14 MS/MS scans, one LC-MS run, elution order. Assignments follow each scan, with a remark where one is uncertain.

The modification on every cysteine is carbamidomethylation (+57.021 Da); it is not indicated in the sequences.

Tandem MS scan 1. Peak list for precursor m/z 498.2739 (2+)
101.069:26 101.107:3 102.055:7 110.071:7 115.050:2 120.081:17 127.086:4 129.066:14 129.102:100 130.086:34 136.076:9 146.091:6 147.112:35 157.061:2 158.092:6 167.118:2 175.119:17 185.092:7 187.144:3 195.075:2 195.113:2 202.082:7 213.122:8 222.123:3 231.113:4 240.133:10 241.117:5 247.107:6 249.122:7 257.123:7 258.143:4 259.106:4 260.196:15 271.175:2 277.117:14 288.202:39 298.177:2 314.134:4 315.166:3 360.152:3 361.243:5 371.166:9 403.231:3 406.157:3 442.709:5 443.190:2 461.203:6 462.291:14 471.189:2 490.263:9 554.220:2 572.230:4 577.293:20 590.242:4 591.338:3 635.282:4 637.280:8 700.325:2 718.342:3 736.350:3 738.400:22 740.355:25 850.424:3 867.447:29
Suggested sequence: KEFETTLK (almost certain, 99%)
Interpreted peaks:
mz,ion
147.112,y1
260.196,y2
361.243,y3
462.291,y4
591.338,y5
738.400,y6
867.447,y7
258.143,b2
736.350,b6
129.102,y1-H2O
130.086,y1-NH3
850.424,y7-NH3
240.133,b2-H2O
241.117,b2-NH3
718.342,b6-H2O
101.107,a1
406.157,int. EFE
102.055,Imm-E
120.081,Imm-F
Apparently also in the isolation window: AGQYSSDLR, 2+, precursor 498.74. Ions: b2 129.066, y1 175.119, b3 257.123, y2 288.202, y3 403.231, y4 490.263, y5 577.293, y6 740.355

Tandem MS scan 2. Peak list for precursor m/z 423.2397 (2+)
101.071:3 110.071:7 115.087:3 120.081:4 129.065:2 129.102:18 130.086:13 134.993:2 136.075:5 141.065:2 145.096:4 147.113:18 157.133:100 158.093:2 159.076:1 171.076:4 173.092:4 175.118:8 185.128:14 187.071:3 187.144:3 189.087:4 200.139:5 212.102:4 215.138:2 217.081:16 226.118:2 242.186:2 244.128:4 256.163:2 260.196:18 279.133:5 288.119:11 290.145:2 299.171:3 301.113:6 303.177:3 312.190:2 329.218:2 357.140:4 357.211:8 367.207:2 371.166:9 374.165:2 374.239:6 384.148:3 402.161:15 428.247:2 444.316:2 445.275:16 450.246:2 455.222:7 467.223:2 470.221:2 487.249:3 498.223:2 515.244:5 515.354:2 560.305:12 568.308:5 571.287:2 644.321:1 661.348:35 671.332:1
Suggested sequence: AITDANLK (almost certain, 99%)
Interpreted peaks:
mz,ion
147.113,y1
260.196,y2
374.239,y3
445.275,y4
560.305,y5
661.348,y6
185.128,b2
129.102,y1-H2O
130.086,y1-NH3
242.186,y2-H2O
357.211,y3-NH3
428.247,y4-NH3
644.321,y6-NH3
157.133,a2
159.076,int. DA-CO
187.071,int. DA
187.144,int. IT-CO
189.087,int. TD-CO
215.138,int. IT
217.081,int. TD
288.119,int. TDA
299.171,int. ANL
301.113,int. DAN
402.161,int. TDAN

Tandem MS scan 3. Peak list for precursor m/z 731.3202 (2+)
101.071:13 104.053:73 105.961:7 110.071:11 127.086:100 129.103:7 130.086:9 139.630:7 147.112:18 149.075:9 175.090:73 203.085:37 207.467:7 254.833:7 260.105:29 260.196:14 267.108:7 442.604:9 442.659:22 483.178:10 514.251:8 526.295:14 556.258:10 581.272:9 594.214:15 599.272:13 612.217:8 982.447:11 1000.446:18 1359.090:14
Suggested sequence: AMMQEETDHELK (highly likely, 90%)
Interpreted peaks:
mz,ion
147.112,y1
260.196,y2
526.295,y4
1000.446,y8
203.085,b2
129.103,y1-H2O
130.086,y1-NH3
982.447,y8-H2O
175.090,a2
260.105,int. MQ
267.108,int. HE
483.178,int. ETDH
101.071,Imm-Q
104.053,Imm-M
110.071,Imm-H

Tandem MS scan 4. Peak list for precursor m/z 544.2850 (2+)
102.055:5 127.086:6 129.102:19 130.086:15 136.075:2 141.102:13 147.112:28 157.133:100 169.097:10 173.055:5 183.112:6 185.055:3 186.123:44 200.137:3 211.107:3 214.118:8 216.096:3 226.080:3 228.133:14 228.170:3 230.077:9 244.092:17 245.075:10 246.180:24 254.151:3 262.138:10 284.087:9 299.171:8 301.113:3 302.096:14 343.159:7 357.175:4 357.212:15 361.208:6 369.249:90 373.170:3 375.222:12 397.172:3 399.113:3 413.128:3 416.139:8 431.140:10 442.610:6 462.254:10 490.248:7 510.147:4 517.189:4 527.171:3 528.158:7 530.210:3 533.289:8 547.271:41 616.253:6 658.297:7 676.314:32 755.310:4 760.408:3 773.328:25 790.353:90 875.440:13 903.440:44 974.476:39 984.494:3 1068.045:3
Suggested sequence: IAINEGDEVK (almost certain, 99%)
Interpreted peaks:
mz,ion
147.112,y1
246.180,y2
375.222,y3
490.248,y4
547.271,y5
676.314,y6
790.353,y7
903.440,y8
974.476,y9
129.102,y1-H2O
130.086,y1-NH3
228.170,y2-H2O
357.212,y3-H2O
658.297,y6-H2O
773.328,y7-NH3
157.133,a2
173.055,int. GD
200.137,int. IN-CO
216.096,int. NE-CO
226.080,int. NE-H2O
228.133,int. IN
244.092,int. NE
245.075,int. DE
284.087,int. EGD-H2O
299.171,int. AIN
301.113,int. NEG
302.096,int. EGD
357.175,int. INE
416.139,int. NEGD
431.140,int. EGDE
102.055,Imm-E
Apparently also in the isolation window: NVDNLATVDK, 2+, precursor 544.78. Ions: b2 214.118, y2 262.138, y3 361.208, y4 462.254, y5 533.289, y8 875.440

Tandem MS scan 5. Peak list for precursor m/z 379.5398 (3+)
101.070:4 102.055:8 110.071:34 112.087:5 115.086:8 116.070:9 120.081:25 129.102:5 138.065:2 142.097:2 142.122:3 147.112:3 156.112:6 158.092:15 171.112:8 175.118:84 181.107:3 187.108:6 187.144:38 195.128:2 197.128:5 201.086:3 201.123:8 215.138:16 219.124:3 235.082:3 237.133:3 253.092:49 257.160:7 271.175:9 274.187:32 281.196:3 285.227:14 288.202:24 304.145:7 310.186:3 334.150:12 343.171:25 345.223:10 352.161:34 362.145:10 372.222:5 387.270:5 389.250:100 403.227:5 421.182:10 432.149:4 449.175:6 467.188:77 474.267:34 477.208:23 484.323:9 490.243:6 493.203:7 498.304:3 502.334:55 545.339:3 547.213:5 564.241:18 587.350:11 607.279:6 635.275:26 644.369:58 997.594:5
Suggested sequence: DVHDPAITIR (highly likely, 90%); alternatively DHVDPAITIR (less likely, 5%)
Interpreted peaks for the leading candidate:
mz,ion
175.118,y1
288.202,y2
389.250,y3
195.128,y3(2+)
502.334,y4
352.161,b3
467.188,b4
564.241,b5
635.275,b6
158.092,y1-NH3
271.175,y2-NH3
372.222,y3-NH3
484.323,y4-H2O
334.150,b3-H2O
449.175,b4-H2O
187.108,a2
607.279,a6
187.144,int. IT-CO
197.128,int. IT-H2O
215.138,int. IT
237.133,int. VH
253.092,int. HD
421.182,int. HDPA
110.071,Imm-H
112.087,Imm-R-NH3
Apparently also in the isolation window: RADFEQIVR, 3+, precursor 378.54. Ions: y2 274.187, b3 343.171, y3 387.270, b4 490.243, y5 644.369

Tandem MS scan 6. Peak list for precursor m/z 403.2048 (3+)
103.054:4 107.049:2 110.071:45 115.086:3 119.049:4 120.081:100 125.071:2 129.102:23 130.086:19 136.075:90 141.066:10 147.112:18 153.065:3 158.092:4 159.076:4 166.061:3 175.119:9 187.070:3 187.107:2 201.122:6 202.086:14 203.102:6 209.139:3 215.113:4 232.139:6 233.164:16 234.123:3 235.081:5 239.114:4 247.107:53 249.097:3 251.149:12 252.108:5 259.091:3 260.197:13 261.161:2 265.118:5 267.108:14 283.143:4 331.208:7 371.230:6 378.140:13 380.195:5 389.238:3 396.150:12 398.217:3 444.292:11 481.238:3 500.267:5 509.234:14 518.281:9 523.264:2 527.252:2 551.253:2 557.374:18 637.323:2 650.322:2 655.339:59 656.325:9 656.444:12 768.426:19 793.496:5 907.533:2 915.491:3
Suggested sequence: EYFLHEELK (almost certain, 99%)
Interpreted peaks:
mz,ion
147.112,y1
260.197,y2
389.238,y3
518.281,y4
655.339,y5
768.426,y6
915.491,y7
129.102,y1-H2O
130.086,y1-NH3
371.230,y3-H2O
500.267,y4-H2O
637.323,y5-H2O
265.118,a2
233.164,int. FL-CO
239.114,int. HE-CO
249.097,int. HE-H2O
251.149,int. LH
259.091,int. EE
261.161,int. FL
267.108,int. HE
378.140,int. HEE-H2O
380.195,int. LHE
396.150,int. HEE
398.217,int. FLH
509.234,int. LHEE
110.071,Imm-H
120.081,Imm-F
136.075,Imm-Y
Apparently also in the isolation window: ADINHVILVGR, 3+, precursor 402.90. Ions: y1 175.119, b2 187.070, y2 232.139, y3 331.208, y4 444.292, b5 551.253, y5 557.374, b6 650.322, y6 656.444

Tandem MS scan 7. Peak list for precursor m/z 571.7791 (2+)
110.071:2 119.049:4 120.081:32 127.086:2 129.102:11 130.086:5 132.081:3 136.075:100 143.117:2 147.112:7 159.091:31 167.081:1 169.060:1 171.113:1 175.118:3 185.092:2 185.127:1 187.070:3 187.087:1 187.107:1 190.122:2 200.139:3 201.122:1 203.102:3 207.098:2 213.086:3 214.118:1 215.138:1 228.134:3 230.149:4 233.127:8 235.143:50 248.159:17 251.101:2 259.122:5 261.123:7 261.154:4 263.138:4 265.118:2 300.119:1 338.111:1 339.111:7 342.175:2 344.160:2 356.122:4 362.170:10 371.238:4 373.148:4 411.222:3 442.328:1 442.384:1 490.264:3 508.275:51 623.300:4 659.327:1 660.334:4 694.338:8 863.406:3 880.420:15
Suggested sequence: YVWADPYTK (almost certain, 99%)
Interpreted peaks:
mz,ion
147.112,y1
248.159,y2
411.222,y3
508.275,y4
623.300,y5
694.338,y6
880.420,y7
263.138,b2
129.102,y1-H2O
130.086,y1-NH3
230.149,y2-H2O
490.264,y4-H2O
235.143,a2
185.092,int. DP-CO
187.070,int. AD
213.086,int. DP
233.127,int. PY-CO
261.123,int. PY
265.118,int. YT
344.160,int. PYT-H2O
362.170,int. PYT
373.148,int. WAD
136.075,Imm-Y
159.091,Imm-W

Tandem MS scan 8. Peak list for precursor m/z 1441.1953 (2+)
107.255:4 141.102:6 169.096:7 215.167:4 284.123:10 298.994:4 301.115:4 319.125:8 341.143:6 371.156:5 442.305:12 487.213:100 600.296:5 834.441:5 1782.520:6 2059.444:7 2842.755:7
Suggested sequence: ITPASDIEVIDREGNEPATWSIPADGQ (about even, 60%)
Interpreted peaks:
mz,ion
319.125,y3
487.213,y5
600.296,y6
301.115,y3-H2O
141.102,int. PA-CO
169.096,int. PA
284.123,int. PAD
341.143,int. NEP
371.156,int. PASD

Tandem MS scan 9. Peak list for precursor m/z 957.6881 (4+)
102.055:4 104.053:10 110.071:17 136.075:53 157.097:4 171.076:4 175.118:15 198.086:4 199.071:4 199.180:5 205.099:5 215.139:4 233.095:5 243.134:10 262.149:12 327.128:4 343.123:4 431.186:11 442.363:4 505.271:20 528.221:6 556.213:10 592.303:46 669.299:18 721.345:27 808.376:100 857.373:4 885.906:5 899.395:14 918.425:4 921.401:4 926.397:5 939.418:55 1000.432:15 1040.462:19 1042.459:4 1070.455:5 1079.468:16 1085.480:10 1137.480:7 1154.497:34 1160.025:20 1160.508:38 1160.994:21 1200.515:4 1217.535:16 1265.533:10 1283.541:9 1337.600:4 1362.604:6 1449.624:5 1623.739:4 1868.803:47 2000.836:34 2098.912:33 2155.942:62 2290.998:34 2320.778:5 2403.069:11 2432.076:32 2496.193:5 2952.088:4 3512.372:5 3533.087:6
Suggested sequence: TMADHLSTLDNYSPNHAMVGYILENTMSESGSVSR (almost certain, 99%)
Interpreted peaks:
mz,ion
175.118,y1
262.149,y2
505.271,y5
592.303,y6
721.345,y7
808.376,y8
939.418,y9
1040.462,y10
1154.497,y11
1283.541,y12
233.095,b2
556.213,b5
669.299,b6
857.373,b8
1085.480,b10
1362.604,b12
1449.624,b13
899.395,b16(2+)
1868.803,b17
1000.432,b18(2+)
2098.912,b19
2155.942,b20
1160.025,b21(2+)
2432.076,b22
1337.600,b24(2+)
1079.468,b29(3+)
921.401,y9-H2O
1137.480,y11-NH3
1265.533,y12-H2O
926.397,b17-NH3(2+)
205.099,a2
528.221,a5
157.097,int. VG
215.139,int. TL
243.134,int. LE
102.055,Imm-E
104.053,Imm-M
110.071,Imm-H
136.075,Imm-Y

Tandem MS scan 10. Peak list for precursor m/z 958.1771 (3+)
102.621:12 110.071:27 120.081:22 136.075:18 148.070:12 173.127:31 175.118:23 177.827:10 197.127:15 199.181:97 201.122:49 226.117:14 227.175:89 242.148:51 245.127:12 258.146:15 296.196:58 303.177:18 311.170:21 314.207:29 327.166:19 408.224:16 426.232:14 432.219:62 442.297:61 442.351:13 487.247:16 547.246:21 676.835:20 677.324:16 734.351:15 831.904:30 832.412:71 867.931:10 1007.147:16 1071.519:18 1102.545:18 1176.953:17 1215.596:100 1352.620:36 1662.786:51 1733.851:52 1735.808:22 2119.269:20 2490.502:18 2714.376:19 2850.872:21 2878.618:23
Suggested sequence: LLSLGSVLQIDAPVNHGSSGGPIIDEAGR (highly likely, 90%)
Interpreted peaks:
mz,ion
175.118,y1
303.177,y3
432.219,y4
547.246,y5
1215.596,y13
676.835,y14(2+)
831.904,y17(2+)
1733.851,y18
227.175,b2
314.207,b3
296.196,b3-H2O
199.181,a2
173.127,int. LS-CO
197.127,int. PV
201.122,int. LS
242.148,int. LQ
258.146,int. SLG
311.170,int. PVN
110.071,Imm-H

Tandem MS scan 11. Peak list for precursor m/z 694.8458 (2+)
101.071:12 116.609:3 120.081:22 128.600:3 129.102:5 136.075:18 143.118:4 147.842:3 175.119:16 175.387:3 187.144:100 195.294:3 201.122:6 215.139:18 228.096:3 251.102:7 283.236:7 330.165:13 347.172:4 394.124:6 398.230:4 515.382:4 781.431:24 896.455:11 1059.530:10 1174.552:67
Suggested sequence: TIDYDFFQAIR (almost certain, 99%)
Interpreted peaks:
mz,ion
175.119,y1
781.431,y6
896.455,y7
1059.530,y8
1174.552,y9
215.139,b2
330.165,b3
187.144,a2
347.172,int. FQA
394.124,int. DYD
101.071,Imm-Q
120.081,Imm-F
136.075,Imm-Y

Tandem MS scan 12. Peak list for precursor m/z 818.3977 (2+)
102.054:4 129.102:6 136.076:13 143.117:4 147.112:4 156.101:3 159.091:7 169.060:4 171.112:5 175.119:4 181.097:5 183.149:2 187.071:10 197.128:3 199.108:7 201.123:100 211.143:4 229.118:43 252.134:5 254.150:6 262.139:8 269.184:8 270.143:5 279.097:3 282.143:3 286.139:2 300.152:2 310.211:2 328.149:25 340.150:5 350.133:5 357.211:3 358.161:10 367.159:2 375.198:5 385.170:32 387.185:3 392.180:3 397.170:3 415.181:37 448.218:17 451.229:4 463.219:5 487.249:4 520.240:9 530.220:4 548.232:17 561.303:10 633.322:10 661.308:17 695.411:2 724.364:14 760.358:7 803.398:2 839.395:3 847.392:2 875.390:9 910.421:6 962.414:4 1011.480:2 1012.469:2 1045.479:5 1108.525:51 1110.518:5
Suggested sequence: DIEGIPTADYLWDK (almost certain, 99%)
Interpreted peaks:
mz,ion
147.112,y1
262.139,y2
448.218,y3
561.303,y4
724.364,y5
839.395,y6
910.421,y7
1011.480,y8
1108.525,y9
229.118,b2
358.161,b3
415.181,b4
129.102,y1-H2O
340.150,b3-H2O
397.170,b4-H2O
201.123,a2
387.185,a4
143.117,int. GI-CO
169.060,int. EG-H2O
171.112,int. GI
181.097,int. PT-H2O
183.149,int. IP-CO
187.071,int. EG
199.108,int. PT
211.143,int. IP
252.134,int. PTA-H2O
270.143,int. PTA
279.097,int. DY
350.133,int. ADY
385.170,int. PTAD
392.180,int. DYL
463.219,int. ADYL
548.232,int. PTADY
102.054,Imm-E
136.076,Imm-Y
159.091,Imm-W

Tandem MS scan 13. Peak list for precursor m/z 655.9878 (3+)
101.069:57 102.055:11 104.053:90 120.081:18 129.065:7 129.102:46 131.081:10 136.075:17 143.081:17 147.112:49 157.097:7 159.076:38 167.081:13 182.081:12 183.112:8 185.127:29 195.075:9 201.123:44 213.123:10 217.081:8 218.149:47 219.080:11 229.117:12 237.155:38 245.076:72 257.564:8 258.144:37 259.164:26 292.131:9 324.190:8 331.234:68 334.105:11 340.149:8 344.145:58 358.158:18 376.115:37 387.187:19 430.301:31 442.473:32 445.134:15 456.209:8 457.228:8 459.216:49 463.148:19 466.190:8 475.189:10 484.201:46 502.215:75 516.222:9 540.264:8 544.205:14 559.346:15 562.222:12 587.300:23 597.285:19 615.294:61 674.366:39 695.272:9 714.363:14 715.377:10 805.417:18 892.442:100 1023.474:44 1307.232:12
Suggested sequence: TGVEDIVTQMSMDEVLAK (almost certain, 99%)
Interpreted peaks:
mz,ion
147.112,y1
218.149,y2
331.234,y3
430.301,y4
559.346,y5
674.366,y6
805.417,y7
892.442,y8
1023.474,y9
159.076,b2
258.144,b3
387.187,b4
502.215,b5
615.294,b6
714.363,b7
129.102,y1-H2O
201.123,y2-NH3
484.201,b5-H2O
597.285,b6-H2O
131.081,a2
587.300,a6
157.097,int. GV
185.127,int. LA
217.081,int. ED-CO
219.080,int. MS
229.117,int. VE
245.076,int. ED
334.105,int. SMD
340.149,int. EDI-H2O
344.145,int. VED
358.158,int. EDI
376.115,int. MDE
457.228,int. VEDI
463.148,int. SMDE
101.069,Imm-Q
102.055,Imm-E
104.053,Imm-M

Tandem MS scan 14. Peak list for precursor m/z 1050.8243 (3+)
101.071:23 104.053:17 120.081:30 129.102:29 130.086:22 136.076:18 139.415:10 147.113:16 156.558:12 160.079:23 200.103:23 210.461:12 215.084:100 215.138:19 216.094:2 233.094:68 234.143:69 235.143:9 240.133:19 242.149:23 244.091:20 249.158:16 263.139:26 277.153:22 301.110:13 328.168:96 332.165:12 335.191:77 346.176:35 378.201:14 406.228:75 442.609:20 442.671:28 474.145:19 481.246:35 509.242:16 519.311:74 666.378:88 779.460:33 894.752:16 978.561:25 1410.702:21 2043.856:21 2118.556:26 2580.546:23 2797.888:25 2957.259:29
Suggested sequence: MTIYVGSLQDDDSSQTGNEMAQLFLATSK (highly likely, 90%)
Interpreted peaks:
mz,ion
147.113,y1
234.143,y2
335.191,y3
406.228,y4
519.311,y5
666.378,y6
779.460,y7
978.561,y9
233.094,b2
346.176,b3
509.242,b4
129.102,y1-H2O
130.086,y1-NH3
215.084,b2-H2O
328.168,b3-H2O
481.246,a4
200.103,int. AQ
215.138,int. TI
235.143,int. YV-CO
242.149,int. LQ
244.091,int. QD
249.158,int. IY-CO
263.139,int. YV
277.153,int. IY
378.201,int. TIY
474.145,int. QDDD
101.071,Imm-Q
104.053,Imm-M
120.081,Imm-F
136.076,Imm-Y

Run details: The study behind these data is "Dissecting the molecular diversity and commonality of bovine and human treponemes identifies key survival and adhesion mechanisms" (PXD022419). The sample: material: cell pellet. The proteins had been digested by trypsin. The mass spectrometer used for acquisition was Q Exactive.